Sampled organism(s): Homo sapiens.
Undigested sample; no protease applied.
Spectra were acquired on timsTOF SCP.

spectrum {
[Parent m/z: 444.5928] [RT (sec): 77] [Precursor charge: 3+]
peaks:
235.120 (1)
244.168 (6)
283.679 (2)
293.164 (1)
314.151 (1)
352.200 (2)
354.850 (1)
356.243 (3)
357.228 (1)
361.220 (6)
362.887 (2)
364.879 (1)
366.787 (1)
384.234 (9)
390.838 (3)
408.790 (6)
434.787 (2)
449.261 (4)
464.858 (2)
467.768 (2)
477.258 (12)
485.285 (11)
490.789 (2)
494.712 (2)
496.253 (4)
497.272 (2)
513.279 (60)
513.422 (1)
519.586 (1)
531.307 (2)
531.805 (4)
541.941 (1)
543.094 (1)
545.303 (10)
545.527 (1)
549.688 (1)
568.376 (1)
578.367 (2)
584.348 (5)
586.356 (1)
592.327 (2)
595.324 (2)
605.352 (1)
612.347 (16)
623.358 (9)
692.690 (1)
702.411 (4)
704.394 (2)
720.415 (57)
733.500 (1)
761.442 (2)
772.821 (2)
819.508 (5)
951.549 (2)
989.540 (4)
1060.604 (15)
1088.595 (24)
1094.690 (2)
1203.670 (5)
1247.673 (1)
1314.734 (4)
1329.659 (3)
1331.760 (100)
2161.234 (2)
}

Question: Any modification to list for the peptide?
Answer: Nope.

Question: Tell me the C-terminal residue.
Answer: Lysine, K.

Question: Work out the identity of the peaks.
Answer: internal-HP (235.120), y2 (244.168), y6-NH3^2+ (352.200), a3 (356.243), b3 (384.234), b8-NH3^2+ (467.768), y4-H2O (477.258), a4 (485.285), b4-NH3 (496.253), b4 (513.279), y9^2+ (531.805), a5 (584.348), b5-NH3 (595.324), b5 (612.347), y5 (623.358), y6 (720.415), y7 (819.508), b8 (951.549), a9 (1060.604), b9 (1088.595), precursor (1331.760)

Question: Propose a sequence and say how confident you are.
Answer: RLNEVPKNHPK, 0.99

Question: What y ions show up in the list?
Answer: y2, y5, y6, y7 and y9.